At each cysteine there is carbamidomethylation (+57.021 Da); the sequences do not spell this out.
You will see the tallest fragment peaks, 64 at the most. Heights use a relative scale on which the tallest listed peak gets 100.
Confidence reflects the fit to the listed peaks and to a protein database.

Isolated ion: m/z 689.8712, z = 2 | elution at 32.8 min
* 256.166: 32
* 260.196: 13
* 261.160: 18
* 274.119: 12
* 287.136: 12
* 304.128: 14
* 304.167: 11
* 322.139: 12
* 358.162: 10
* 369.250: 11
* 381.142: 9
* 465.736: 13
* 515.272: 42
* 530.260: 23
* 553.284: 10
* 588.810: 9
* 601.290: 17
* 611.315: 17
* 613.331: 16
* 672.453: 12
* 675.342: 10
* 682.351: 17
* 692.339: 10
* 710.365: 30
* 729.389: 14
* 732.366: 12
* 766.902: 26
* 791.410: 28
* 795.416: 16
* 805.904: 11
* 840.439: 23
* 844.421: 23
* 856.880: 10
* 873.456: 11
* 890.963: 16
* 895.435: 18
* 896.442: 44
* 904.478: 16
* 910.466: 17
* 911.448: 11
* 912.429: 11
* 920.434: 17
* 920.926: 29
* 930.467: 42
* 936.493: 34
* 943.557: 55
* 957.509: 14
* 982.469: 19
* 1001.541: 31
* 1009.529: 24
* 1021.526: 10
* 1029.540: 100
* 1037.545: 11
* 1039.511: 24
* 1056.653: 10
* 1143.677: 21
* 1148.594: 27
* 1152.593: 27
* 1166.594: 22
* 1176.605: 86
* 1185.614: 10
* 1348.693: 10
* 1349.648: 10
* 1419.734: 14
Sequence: VDRIEPYGVFLA
Confidence: 60%
Precursor neutral mass: 1377.728 Da
Peak assignments:
- internal-GVF, 304.167
- b8^2, 465.736
- b9^2, 515.272
- b10^2, 588.810
- b5, 613.331
- b7, 873.456
- b8, 930.467
- a9, 1001.541
- b9, 1029.540
- b10, 1176.605

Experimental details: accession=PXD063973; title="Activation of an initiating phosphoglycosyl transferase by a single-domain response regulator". Sample organism: Myxococcus xanthus DK 1622. The sample: strain: DK1622 background; material: cells. Digested with trypsin. Note that the data were acquired on Orbitrap Exploris 480 with HCD fragmentation.